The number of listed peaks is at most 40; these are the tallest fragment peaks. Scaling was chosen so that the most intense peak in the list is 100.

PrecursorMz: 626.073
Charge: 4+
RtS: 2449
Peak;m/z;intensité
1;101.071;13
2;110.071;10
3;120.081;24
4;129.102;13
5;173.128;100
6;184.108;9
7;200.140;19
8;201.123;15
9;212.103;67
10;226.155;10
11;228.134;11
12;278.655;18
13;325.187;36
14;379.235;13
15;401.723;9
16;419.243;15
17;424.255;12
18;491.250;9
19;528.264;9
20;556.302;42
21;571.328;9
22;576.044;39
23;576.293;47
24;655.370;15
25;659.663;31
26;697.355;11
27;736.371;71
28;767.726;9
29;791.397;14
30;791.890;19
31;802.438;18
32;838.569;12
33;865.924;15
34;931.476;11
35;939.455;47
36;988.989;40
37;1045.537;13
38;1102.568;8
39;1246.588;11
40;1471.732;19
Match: SIPNIVFMQPKDEAEFVHMLR
Estimated probability: 0.99
Alternatives: n/a
Modified residues: none | Chemical formula: C113H177N29O31S2 | Theoretical neutral mass: 2500.2607 Da | Explained intensity: 93% | Bond coverage: 12 of 20 | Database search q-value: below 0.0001 | Species: Akkermansia muciniphila | Neutral mass: 2500.263 Da | Order not fixed by the main ion series: S1-I2, P3-N4, M8-Q9, P10-K11, D12-A14, M19-R21
Matched peaks: 101.071 -> imm. Q; 110.071 -> imm. H; 120.081 -> imm. F; 173.128 -> a2; 184.108 -> internal PN-CO; 200.140 -> internal NI-CO; 201.123 -> b2; 212.103 -> internal PN; 226.155 -> internal PK; 228.134 -> internal NI; 278.655 -> y4(2+); 325.187 -> internal IPN; 401.723 -> y6(2+); 419.243 -> y3; 424.255 -> internal PNIV; 491.250 -> y12(3+); 556.302 -> y4; 576.044 -> y19(4+); 576.293 -> y19(4+) iso1; 655.370 -> y5; 659.663 -> y16(3+); 697.355 -> y17(3+); 736.371 -> y12(2+); 767.726 -> y19(3+); 791.397 -> y13-H2O(2+); 791.890 -> y13-NH3(2+); 802.438 -> y6; 865.924 -> y14(2+); 931.476 -> y7; 939.455 -> y15(2+); 988.989 -> y16(2+); 1045.537 -> y17(2+); 1246.588 -> y10; 1471.732 -> y12

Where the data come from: The biological material was derived from Akkermansia muciniphila ATCC BAA-835. Sample conditions: strain: MucT (ATCC BAA-835); material: cells; medium: basal medium; treatment: vehicle control; time: 21 h. Cleaved with trypsin. Acquired on Orbitrap Exploris 480 with HCD.